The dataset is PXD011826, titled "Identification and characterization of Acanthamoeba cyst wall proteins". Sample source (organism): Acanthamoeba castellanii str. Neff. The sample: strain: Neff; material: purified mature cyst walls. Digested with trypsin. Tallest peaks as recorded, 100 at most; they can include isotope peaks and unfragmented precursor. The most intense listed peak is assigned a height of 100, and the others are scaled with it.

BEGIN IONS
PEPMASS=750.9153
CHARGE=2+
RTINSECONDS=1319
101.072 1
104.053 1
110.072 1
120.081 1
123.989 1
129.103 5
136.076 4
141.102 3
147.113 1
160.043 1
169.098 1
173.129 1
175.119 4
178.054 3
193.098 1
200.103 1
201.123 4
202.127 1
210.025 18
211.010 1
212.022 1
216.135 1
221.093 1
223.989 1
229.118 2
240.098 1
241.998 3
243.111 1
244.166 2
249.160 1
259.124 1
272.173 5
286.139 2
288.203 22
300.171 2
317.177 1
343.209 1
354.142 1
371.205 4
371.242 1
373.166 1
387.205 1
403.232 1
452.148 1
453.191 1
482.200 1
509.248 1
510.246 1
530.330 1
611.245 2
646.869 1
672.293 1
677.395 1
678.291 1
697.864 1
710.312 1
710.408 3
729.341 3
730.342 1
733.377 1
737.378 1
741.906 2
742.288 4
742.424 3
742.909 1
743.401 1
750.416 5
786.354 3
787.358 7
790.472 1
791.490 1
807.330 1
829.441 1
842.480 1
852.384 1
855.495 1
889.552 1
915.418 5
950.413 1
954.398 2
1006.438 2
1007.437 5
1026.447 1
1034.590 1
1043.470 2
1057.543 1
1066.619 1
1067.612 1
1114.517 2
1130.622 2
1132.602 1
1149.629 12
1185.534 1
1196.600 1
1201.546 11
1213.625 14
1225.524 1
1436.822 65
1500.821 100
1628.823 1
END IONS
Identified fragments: 175.119 [y1 +R] | 288.203 [y2 +I] | 403.232 [y3 +D] | 855.495 [y7] | 1130.622 [y9 +M[+15.9949]K] | 371.205 [b3 +RVD] | 1213.625 [b10] | 1066.619 [y9-CH4SO] | 1149.629 [b10-CH4SO] | 1196.600 [b10-NH3] | 343.209 [a3] | 741.906 [precursor-H2O++] | 1500.821 [precursor] | 104.053 [immonium M]
Possible identities:
1. RVDM[+15.9949]KPLLEDIR	high
Molecular formula: C64H113N19O20S
Intensity explained: 42%
Bond coverage: 5 of 11
From protein: WH2 motif domain containing protein (ACA1_127630, L8GE17)
Organism: Acanthamoeba castellanii